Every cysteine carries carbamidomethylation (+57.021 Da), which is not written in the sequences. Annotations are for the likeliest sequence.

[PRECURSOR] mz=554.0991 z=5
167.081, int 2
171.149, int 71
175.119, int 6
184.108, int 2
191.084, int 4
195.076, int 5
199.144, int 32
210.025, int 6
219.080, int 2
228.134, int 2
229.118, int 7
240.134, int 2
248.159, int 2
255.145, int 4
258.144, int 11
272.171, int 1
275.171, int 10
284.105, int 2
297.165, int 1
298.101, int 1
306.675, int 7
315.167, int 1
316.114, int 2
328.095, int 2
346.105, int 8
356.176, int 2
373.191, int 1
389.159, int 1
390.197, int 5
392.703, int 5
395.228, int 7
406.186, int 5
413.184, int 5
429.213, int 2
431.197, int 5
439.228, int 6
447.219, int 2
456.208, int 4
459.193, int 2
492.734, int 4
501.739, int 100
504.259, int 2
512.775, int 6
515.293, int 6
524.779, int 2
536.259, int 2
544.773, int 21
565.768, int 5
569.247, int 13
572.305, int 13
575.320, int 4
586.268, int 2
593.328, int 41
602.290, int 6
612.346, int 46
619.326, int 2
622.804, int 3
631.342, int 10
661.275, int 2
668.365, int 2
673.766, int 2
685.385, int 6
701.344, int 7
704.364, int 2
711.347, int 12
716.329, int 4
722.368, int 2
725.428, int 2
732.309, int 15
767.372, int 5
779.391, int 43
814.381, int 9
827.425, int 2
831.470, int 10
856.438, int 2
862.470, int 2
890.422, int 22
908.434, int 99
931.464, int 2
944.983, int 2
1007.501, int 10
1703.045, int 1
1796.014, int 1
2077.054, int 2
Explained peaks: y6 = 612.346 | b5 = 572.305 | y14++ = 711.347 | b2 = 258.144 | y6++ = 306.675 | y5 = 515.293 | b6 = 685.385 | y1 = 175.119 | y2-NH3 = 255.145 | b4-NH3 = 456.208 | b2-H2O = 240.134 | b6-NH3 = 668.365 | y7 = 725.428 | y2 = 272.171
Interpretation: KETNVLLNPAKHGGEQTSHIPSGVPR, high, 90%
PTMs: none
Chemical formula: C119H196N38O38
Calculated mass: 2765.4573 Da
Mass error: +0.7 ppm
Explained intensity: 15%
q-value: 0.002
Precursor neutral mass: 2765.459 Da
Residues whose order the peaks leave open: K1-E2, T3-V5, L7-H12, G13-H19, S22-V24
Likely also present: VVEGEPTFTK/2 at m/z 553.79, with b2 = 199.144 | y2 = 248.159 | y3 = 395.228 | y5 = 593.328 | y6 = 722.368 | y7 = 779.391 | y8 = 908.434 | y9 = 1007.501

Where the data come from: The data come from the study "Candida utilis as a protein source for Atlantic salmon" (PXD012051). The sample derives from Salmo salar. Recorded for this sample: material: blood plasma. Proteins were proteolysed with trypsin. The measurements were made on Q Exactive.